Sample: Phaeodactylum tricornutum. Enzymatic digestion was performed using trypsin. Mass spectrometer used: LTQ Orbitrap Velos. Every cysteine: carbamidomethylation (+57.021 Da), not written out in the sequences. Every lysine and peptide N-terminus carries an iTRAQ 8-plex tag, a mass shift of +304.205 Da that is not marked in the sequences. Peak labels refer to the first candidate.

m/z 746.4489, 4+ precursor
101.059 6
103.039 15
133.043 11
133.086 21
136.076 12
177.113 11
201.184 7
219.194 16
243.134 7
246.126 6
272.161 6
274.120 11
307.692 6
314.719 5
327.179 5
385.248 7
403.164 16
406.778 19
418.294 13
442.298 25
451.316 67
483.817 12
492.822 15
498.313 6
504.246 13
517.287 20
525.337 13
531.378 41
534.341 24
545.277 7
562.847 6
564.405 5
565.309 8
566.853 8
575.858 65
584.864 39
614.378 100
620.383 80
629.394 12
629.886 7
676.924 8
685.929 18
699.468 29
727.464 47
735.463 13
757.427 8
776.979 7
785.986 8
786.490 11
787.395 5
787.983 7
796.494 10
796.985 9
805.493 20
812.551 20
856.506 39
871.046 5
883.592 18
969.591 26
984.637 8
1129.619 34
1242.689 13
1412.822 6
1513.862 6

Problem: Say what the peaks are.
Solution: 451.316 -> y1 +K, 614.378 -> y2 +Y, 307.692 -> y2++, 727.464 -> y3 +L, 856.506 -> y4 +E, 969.591 -> y5 +L, 1129.619 -> y6 +C, 565.309 -> y6++, 1242.689 -> y7 +I, 1412.822 -> y9 +GL, 1513.862 -> y10 +T, 757.427 -> y10++, 418.294 -> b1 +I, 531.378 -> b2 +I, 699.468 -> b4 +PA, 812.551 -> b5 +I, 883.592 -> b6 +A, 984.637 -> b7 +T, 243.134 -> internal LE, 246.126 -> internal IC-CO, 272.161 -> internal TGL, 274.120 -> internal IC, 403.164 -> internal CLE, 133.043 -> immonium C(cam), 136.076 -> immonium Y

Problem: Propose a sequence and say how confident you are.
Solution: IIPAIATTTALVTGLICLELYK (prob. 99%)

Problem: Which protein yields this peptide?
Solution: E1 ubiquitin-activating enzyme (hUba1, B7G3Z1), residues 879 to 900.

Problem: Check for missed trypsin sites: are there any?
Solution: It has none.

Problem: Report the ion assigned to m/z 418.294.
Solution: The ion observed at m/z 418.294 is b1. It represents the first residue (I), charge 1+.

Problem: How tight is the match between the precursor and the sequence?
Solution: The mass error is -1.2 ppm, as the calculated m/z is 746.4498.